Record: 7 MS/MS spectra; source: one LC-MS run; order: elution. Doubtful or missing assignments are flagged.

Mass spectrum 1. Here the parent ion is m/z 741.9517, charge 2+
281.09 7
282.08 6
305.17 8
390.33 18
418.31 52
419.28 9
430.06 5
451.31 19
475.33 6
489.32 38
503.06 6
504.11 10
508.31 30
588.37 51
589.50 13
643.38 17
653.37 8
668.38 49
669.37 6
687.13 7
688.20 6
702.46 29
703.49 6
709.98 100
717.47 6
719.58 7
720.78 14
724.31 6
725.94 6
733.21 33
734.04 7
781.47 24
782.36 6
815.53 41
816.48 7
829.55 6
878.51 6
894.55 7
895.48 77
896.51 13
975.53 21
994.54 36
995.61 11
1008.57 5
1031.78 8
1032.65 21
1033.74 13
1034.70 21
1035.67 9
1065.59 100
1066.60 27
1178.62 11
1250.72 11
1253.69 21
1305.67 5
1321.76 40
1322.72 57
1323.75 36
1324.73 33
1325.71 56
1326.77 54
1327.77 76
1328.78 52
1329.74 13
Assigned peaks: 451.31 (y1 +K[TMTpro]) | 508.31 (y2 +G) | 668.38 (y3 +C[Carbamidomethyl]) | 781.47 (y4 +L) | 895.48 (y5 +N) | 994.54 (y6 +V) | 1065.59 (y7 +A) | 418.31 (b1 +[TMTpro]-I) | 489.32 (b2 +A) | 588.37 (b3 +V) | 702.46 (b4 +N) | 815.53 (b5 +L) | 975.53 (b6 +C[Carbamidomethyl]) | 1032.65 (b7 +G) | 878.51 (y5-NH3) | 390.33 (a1) | 733.21 (precursor-H2O++) | 419.28 (b1 isotope) | 589.50 (b3 isotope) | 669.37 (y3 isotope) | 703.49 (b4 isotope) | 782.36 (y4 isotope) | 816.48 (b5 isotope) | 896.51 (y5 isotope) | 995.61 (y6 isotope) | 1033.74 (b7 isotope) | 1066.60 (y7 isotope)
Proposed peptide: [TMTpro]-IAVNLC[Carbamidomethyl]GK[TMTpro]
Probability correct: 0.99
Alternatives: -

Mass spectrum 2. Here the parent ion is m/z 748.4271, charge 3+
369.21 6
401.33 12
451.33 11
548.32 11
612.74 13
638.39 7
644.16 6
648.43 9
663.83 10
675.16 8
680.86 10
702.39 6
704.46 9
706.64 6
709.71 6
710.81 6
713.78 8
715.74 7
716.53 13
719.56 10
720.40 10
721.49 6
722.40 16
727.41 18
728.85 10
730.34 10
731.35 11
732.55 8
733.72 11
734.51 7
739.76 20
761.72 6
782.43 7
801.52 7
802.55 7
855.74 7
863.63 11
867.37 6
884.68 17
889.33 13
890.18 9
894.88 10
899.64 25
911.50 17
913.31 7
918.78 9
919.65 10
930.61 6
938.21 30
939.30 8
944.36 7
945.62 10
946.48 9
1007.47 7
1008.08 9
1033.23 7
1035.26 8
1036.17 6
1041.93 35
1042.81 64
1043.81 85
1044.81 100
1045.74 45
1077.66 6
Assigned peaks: 369.21 (y3 +PPR) | 930.61 (y5 +EK[TMTpro]) | 1077.66 (y6 +F) | 761.72 (y10++) | 855.74 (y12++ +ST) | 919.65 (y13++ +Q) | 722.40 (b4) | 938.21 (b11++) | 1035.26 (b13++ +PP) | 648.43 (b9-H2O++)
Proposed peptide: [TMTpro]-TQSTPSFLFEK[TMTpro]PPR
Probability correct: 0.85
Alternatives: -

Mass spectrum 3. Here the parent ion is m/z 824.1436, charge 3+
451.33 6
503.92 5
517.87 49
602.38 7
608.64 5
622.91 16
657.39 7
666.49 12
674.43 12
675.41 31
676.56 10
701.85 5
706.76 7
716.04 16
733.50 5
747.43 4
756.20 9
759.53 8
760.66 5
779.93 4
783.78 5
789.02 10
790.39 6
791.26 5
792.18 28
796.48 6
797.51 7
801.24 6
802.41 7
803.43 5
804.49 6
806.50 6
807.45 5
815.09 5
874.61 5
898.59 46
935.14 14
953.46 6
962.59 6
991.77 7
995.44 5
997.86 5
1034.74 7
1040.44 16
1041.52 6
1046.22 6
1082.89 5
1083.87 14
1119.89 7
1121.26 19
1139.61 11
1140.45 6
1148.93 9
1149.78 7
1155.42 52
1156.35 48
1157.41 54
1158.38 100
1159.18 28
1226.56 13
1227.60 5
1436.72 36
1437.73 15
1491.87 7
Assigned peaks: 675.41 (y6) | 790.39 (y7 +D) | 953.46 (y8 +Y) | 1040.44 (y9 +S) | 1226.56 (y11 +SV) | 1436.72 (y13 +PL) | 935.14 (y14++ +K[TMTpro]) | 991.77 (y15++ +L) | 602.38 (b3 +[TMTpro]-PSL) | 1034.74 (b4 +K[TMTpro]) | 517.87 (b4++) | 622.91 (b6++ +PL) | 666.49 (b7++ +S) | 716.04 (b8++ +V) | 759.53 (b9++ +S) | 898.59 (b11++ +YD) | 962.59 (b12++ +Q) | 1148.93 (b16++) | 657.39 (y6-H2O) | 1139.61 (y10 or b16-H2O++) | 676.56 (y6 isotope) | 1041.52 (y9 isotope) | 1227.60 (y11 isotope) | 1437.73 (y13 isotope)
Proposed peptide: [TMTpro]-PSLK[TMTpro]PLSVSYDQATSLR
Probability correct: 0.99
Alternatives: -

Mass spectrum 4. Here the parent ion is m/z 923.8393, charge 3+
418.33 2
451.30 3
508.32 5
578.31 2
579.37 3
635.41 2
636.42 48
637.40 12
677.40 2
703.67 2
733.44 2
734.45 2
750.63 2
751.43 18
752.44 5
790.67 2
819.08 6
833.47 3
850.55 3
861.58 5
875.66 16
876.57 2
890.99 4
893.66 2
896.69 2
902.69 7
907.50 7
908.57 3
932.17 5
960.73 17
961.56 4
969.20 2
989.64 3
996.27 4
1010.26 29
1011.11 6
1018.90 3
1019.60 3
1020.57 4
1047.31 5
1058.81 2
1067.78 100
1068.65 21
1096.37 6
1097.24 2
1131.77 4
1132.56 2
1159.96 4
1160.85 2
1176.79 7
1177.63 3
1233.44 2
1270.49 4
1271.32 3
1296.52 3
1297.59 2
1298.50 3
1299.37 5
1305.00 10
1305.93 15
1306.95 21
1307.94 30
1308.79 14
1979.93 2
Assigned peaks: 451.30 (y1 +K[TMTpro]) | 508.32 (y2 +G) | 579.37 (y3 +A) | 636.42 (y4 +G) | 751.43 (y5 +N[Deamidated]) | 850.55 (y6 +V) | 907.50 (y7 +G) | 1020.57 (y8 +L) | 890.99 (y15++) | 1047.31 (y18++ +GVR) | 1176.79 (y20++ +C[Carbamidomethyl]V) | 418.33 (b1 +[TMTpro]-L) | 578.31 (b2 +C[Carbamidomethyl]) | 677.40 (b3 +V) | 734.45 (b4 +G) | 989.64 (b6 +VR) | 790.67 (b11++) | 819.08 (b12++ +G) | 875.66 (b13++ +L) | 932.17 (b14++ +L) | 960.73 (b15++ +G) | 1010.26 (b16++ +V) | 1067.78 (b17++ +N[Deamidated]) | 1131.77 (b19++ +GA) | 733.44 (y5-H2O) | 637.40 (y4 isotope) | 752.44 (y5 isotope) | 908.57 (y7 isotope)
Proposed peptide: [TMTpro]-LC[Carbamidomethyl]VGVRPGEC[Carbamidomethyl]FGLLGVN[Deamidated]GAGK[TMTpro]
Probability correct: 0.98
Alternatives: -

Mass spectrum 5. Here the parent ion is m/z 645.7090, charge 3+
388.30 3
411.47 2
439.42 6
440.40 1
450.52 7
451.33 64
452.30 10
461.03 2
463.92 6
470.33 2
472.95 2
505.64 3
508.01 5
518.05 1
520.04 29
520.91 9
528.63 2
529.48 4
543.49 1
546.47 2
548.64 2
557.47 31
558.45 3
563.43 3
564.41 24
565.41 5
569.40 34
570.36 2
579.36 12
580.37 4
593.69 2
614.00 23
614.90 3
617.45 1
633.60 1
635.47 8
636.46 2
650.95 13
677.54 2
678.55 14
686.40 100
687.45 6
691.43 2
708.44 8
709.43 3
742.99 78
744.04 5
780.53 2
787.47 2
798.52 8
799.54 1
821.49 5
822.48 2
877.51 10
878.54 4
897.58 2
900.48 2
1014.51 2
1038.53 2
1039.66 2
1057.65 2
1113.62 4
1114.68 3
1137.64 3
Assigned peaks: 451.33 (y1 +K[TMTpro]) | 1014.51 (b6) | 508.01 (b6++) | 1113.62 (b7 +V) | 557.47 (b7++) | 614.00 (b8++ +L) | 678.55 (b9++ +E) | 742.99 (b10++ +Q[Deamidated]) | 563.43 (y2-NH3) | 452.30 (y1 isotope) | 1114.68 (b7 isotope)
Proposed peptide: [TMTpro]-ATFYLNVLEQ[Deamidated]K[TMTpro]
Probability correct: 0.85
Alternatives: [TMTpro]-TVTAM[Oxidation]DVVYALK[TMTpro] (0.05)

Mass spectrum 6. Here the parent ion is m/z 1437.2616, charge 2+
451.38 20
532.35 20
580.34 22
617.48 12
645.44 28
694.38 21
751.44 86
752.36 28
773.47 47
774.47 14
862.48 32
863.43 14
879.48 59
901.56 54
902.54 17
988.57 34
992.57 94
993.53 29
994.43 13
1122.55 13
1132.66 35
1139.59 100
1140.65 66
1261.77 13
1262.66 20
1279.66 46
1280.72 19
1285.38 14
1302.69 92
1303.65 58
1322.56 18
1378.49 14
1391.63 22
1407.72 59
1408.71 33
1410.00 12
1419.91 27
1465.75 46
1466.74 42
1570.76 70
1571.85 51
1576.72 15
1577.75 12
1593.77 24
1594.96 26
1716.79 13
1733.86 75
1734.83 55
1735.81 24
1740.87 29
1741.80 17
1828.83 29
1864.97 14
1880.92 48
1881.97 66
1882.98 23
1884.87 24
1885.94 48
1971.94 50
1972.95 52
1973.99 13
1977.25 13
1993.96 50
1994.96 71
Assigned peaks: 451.38 (y1 +K[TMTpro]) | 580.34 (y2 +E) | 694.38 (y3 +N) | 751.44 (y4 +G) | 879.48 (y5 +Q) | 992.57 (y6 +L) | 1139.59 (y7 +F) | 1302.69 (y8 +Y) | 1465.75 (y9 +Y) | 1593.77 (y10 +Q) | 1740.87 (y11 +F) | 1884.87 (y13 +GS) | 1971.94 (y14 +S) | 532.35 (b2 +[TMTpro]-LN) | 645.44 (b3 +L) | 773.47 (b4 +Q) | 901.56 (b5 +Q) | 988.57 (b6 +S) | 1132.66 (b8 +GS) | 1279.66 (b9 +F) | 1407.72 (b10 +Q) | 1570.76 (b11 +Y) | 1733.86 (b12 +Y) | 1880.92 (b13 +F) | 1993.96 (b14 +L) | 1122.55 (y7-NH3) | 1576.72 (y10-NH3) | 1261.77 (b9-H2O) | 1262.66 (b9-NH3) | 1716.79 (b12-NH3) | 617.48 (a3) | 752.36 (y4 isotope) | 774.47 (b4 isotope) | 902.54 (b5 isotope) | 993.53 (y6 isotope) | 1140.65 (y7 isotope) | 1280.72 (b9 isotope) | 1303.65 (y8 isotope) | 1408.71 (b10 isotope) | 1466.74 (y9 isotope) | 1571.85 (b11 isotope) | 1577.75 (y10-NH3 isotope) | 1594.96 (y10 isotope) | 1734.83 (b12 isotope) | 1741.80 (y11 isotope) | 1881.97 (b13 isotope) | 1972.95 (y14 isotope) | 1994.96 (b14 isotope)
Proposed peptide: [TMTpro]-LNLQQSGSFQYYFLQGNEK[TMTpro] via the M+1 peak
Probability correct: 0.99
Alternatives: -

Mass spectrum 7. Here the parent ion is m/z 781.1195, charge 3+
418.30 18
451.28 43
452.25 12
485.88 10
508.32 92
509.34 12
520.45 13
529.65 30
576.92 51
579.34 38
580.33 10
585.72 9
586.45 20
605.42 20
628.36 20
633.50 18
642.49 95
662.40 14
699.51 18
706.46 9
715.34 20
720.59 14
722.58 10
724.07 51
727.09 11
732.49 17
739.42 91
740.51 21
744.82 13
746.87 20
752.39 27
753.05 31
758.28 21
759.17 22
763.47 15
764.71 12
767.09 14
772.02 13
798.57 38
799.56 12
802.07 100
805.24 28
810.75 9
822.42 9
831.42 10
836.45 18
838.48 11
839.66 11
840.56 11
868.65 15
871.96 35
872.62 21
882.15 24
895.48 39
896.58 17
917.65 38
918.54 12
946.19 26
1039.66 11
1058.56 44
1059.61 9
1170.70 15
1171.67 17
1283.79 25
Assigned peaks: 451.28 (y1 +K[TMTpro]) | 508.32 (y2 +G) | 579.34 (y3 +A) | 739.42 (y4 +C[Carbamidomethyl]) | 838.48 (y5 +V) | 895.48 (y6 +G) | 1058.56 (y7 +Y) | 1171.67 (y8 +I) | 586.45 (y8++) | 822.42 (y13++) | 418.30 (b1 +[TMTpro]-L) | 628.36 (b3 +PI) | 699.51 (b4 +A) | 798.57 (b5 +V) | 1170.70 (b9) | 1283.79 (b10 +I) | 642.49 (b10++) | 724.07 (b11++ +Y) | 752.39 (b12++ +G) | 802.07 (b13++ +V) | 882.15 (b14++ +C[Carbamidomethyl]) | 917.65 (b15++ +A) | 946.19 (b16++ +G) | 520.45 (b8-H2O++) | 576.92 (b9-H2O++) | 633.50 (b10-H2O++) | 452.25 (y1 isotope) | 509.34 (y2 isotope) | 580.33 (y3 isotope) | 740.51 (y4 isotope) | 799.56 (b5 isotope) | 1059.61 (y7 isotope)
Proposed peptide: [TMTpro]-LPIAVN[Deamidated]GSLIYGVC[Carbamidomethyl]AGK[TMTpro]
Probability correct: 0.75
Alternatives: -

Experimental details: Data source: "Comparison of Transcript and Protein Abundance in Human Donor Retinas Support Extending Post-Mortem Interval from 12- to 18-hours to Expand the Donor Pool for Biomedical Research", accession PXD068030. Organism: Homo sapiens. The study tested whether extending the post-mortem interval from 12 to 18 hours changes transcript and protein abundance in human donor retinas. Paired eyes from 7 donors were used: the right eye retina was preserved at 12 hours and the left eye at 18 hours. Proteins were measured by TMTpro 16-plex quantitative proteomics, with all samples in one multiplex split into high-pH fractions. Conditions of this sample: material: retina (macular punch inferior to fovea); mixed in multiplex: post-mortem interval 12 h and 18 h, 7 donors; fraction: high pH fraction 33% acetonitrile. The proteins underwent trypsin digestion. Peptides were fragmented with CID and the spectra were recorded on Orbitrap Eclipse. Fragment m/z values are accurate only to about 0.5.